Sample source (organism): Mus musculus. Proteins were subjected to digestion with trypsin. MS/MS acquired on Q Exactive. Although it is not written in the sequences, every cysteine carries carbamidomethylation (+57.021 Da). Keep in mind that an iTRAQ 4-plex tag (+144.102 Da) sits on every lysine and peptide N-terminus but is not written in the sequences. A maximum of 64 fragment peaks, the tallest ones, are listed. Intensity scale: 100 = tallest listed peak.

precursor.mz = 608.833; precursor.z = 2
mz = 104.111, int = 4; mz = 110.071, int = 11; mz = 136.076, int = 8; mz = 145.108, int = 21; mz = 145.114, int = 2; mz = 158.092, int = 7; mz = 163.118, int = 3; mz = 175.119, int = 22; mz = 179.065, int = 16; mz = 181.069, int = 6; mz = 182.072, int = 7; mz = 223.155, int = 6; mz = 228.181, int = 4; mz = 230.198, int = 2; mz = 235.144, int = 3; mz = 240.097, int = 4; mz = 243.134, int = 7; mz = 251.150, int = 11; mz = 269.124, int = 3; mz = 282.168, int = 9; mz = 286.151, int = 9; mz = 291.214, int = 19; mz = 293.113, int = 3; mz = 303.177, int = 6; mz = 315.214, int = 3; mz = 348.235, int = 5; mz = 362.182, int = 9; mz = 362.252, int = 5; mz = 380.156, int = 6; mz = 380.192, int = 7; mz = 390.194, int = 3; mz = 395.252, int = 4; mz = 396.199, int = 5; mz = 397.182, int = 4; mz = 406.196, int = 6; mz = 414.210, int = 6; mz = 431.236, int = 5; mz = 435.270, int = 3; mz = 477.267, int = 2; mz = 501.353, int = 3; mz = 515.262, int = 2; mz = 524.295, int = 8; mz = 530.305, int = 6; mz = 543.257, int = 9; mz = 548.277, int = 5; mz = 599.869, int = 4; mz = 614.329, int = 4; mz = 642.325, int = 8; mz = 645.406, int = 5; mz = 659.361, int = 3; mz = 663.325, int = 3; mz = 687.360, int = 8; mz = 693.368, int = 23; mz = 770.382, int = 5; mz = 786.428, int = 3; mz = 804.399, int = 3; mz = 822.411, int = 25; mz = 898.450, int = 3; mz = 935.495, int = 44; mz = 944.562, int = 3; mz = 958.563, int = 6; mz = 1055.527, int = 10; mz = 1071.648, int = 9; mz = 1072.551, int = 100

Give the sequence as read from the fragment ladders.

The precursor is at m/z 608.833, its charge is 2+, and its neutral mass is 1215.651 Da.

y-ion ladder, read starting at the C-terminus, from H2O plus a proton (19.018):
y1 175.119: +156.101 = R
y2 303.177: +128.058 = Q
y3 431.236: +128.059 = Q
y4 530.305: +99.069 = V
y5 693.368: +163.063 = Y
y6 822.411: +129.043 = E
y7 935.495: +113.084 = L/I
From the last y ion up to MH+: 281.16 = H with the terminal +144.10

b series, N-terminal end first, starting from the mass of a proton (1.007):
b1 282.168: +281.161 = H with the terminal +144.10
b2 395.252: +113.084 = L/I
b3 524.295: +129.043 = E
b4 687.360: +163.065 = Y
b5 786.428: +99.068 = V
MH+ minus water minus the last b ion: 412.22 = a stretch of undetermined residues

The spectrum is assigned to HLEYVQQR, calculated mass 1215.648 Da. Note that the steps do not separate L from I.

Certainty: almost certain, 99%
Explained peaks: {"y1": 175.119, "y2": 303.177, "y3": 431.236, "y4": 530.305, "y5": 693.368, "y6": 822.411, "y7": 935.495, "b1": 282.168, "b2": 395.252, "b3": 524.295, "b4": 687.360, "b5": 786.428, "y1-NH3": 158.092, "y2-NH3": 286.151, "y3-NH3": 414.210, "y6-H2O": 804.399, "a4": 659.361, "int(LEY)": 406.196, "imm. H": 110.071, "imm. Y": 136.076, "intact tag": 145.108}